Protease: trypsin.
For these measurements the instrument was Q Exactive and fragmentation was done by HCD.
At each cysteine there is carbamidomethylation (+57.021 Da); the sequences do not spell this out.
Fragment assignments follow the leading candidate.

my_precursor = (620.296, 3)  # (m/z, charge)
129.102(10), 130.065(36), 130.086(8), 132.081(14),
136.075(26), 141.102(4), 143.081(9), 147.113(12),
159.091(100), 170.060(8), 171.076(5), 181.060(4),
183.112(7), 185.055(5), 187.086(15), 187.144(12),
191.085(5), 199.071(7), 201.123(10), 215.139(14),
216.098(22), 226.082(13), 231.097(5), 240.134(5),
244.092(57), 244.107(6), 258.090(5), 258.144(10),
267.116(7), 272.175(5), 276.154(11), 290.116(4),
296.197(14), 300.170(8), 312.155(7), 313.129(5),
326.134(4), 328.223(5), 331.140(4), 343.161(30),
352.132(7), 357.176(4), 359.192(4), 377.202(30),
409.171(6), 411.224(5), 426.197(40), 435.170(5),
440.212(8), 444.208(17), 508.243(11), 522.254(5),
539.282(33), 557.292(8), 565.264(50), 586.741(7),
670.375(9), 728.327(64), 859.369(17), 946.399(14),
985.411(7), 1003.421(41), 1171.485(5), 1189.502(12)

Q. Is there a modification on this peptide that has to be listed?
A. The answer is no.

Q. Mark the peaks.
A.
y1 +K 147.113
y2 +E 276.154
y3 +T 377.202
y4 +M 508.243
y5 +G 565.264
y6 +Y 728.327
y7 +M 859.369
y8 +S 946.399
y9 +G 1003.421
y10 +W 1189.502
b2 +NE 244.092
b3 +V 343.161
b4 +T 444.208
b5 +I 557.292
b6 +L 670.375
y1-18 129.102
y1-17 130.086
y2-18 258.144
y3-18 359.192
y9-18 985.411
y10-18 1171.485
y10-17^2 586.741
b2-18 226.082
b3-17 326.134
b4-18 426.197
b5-18 539.282
a2 216.098
int. VT-18 183.112
int. TI-28 187.144
int. VT 201.123
int. TI 215.139
int. TE 231.097
int. WG 244.107
int. LW-28 272.175
int. GMT 290.116
int. LW 300.170
int. WGS-18 313.129
int. TIL 328.223
int. WGS 331.140
int. MYG 352.132
imm Y 136.075
imm W 159.091

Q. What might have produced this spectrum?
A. NEVTILWGSMYGMTEK
Certainty: 0.99

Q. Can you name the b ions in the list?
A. b2, b3, b4, b5 and b6.

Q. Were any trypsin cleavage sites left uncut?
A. The peptide contains none.

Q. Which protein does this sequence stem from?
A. Beta-lactamase domain protein (Cthe_1485, A3DFI5, Acetivibrio thermocellus), residues 267 to 282.

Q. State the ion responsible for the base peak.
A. m/z 159.091, ion imm W, the immonium ion of tryptophan.